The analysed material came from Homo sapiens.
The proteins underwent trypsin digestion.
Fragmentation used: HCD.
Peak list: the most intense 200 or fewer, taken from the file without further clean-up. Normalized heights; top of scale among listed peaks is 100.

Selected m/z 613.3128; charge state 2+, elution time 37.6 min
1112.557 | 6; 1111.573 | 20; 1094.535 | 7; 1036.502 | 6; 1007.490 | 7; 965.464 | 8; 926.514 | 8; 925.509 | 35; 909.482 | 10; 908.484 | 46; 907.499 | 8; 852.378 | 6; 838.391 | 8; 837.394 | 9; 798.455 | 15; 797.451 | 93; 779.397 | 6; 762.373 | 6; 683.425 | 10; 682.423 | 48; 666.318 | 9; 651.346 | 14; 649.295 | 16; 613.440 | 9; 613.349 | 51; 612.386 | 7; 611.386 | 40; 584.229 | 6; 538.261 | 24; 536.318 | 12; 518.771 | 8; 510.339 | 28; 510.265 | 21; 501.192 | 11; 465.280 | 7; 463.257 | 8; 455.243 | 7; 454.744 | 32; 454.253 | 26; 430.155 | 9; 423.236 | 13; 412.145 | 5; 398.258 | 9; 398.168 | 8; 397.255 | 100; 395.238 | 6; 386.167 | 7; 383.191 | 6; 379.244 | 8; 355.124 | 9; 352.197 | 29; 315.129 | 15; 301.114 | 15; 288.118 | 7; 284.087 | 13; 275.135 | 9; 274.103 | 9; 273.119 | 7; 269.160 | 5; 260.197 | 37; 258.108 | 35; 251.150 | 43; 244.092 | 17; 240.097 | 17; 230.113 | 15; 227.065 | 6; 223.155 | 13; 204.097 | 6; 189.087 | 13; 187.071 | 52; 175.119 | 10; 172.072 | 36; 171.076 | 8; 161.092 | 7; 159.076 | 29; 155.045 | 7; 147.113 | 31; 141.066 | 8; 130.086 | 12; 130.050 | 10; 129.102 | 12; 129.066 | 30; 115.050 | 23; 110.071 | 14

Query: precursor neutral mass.
The value is 1224.611 Da, the product of (m/z − 1.00728) and 2.

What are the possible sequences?
(carb)-AGEQDATIHLK, probability 0.99

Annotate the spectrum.
m/z 110.071: imm H
m/z 115.050: b1
m/z 129.102: y1-18
m/z 130.086: y1-17
m/z 147.113: y1
m/z 159.076: internal GE-28
m/z 172.072: b2
m/z 187.071: internal GE
m/z 223.155: internal IH-28
m/z 230.113: internal EQ-28
m/z 240.097: internal EQ-18
m/z 244.092: internal QD
m/z 251.150: internal IH
m/z 258.108: internal EQ
m/z 260.197: y2
m/z 273.119: a3
m/z 288.118: internal DAT
m/z 301.114: b3
m/z 315.129: internal GEQ
m/z 352.197: internal TIH
m/z 379.244: y3-18
m/z 397.255: y3
m/z 398.258: y3+i
m/z 412.145: b4-17
m/z 423.236: internal ATIH
m/z 430.155: internal GEQD
m/z 454.253: y8-18(2+)
m/z 454.744: y8-17(2+)
m/z 455.243: y8-17(2+)+i
m/z 463.257: y8(2+)
m/z 465.280: internal TIHL
m/z 510.339: y4
m/z 518.771: y9-18(2+)
m/z 611.386: y5
m/z 612.386: y5+i
m/z 682.423: y6
m/z 683.425: y6+i
m/z 797.451: y7
m/z 798.455: y7+i
m/z 907.499: y8-18
m/z 908.484: y8-17
m/z 909.482: y8-17+i
m/z 925.509: y8
m/z 926.514: y8+i
m/z 1111.573: y10

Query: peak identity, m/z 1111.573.
m/z 1111.573 is due to y10, that is, the last 10 residues (GEQDATIHLK), charge 1+.

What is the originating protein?
Neural cell adhesion molecule 1 (NCAM1, P13591), residues 293 to 303.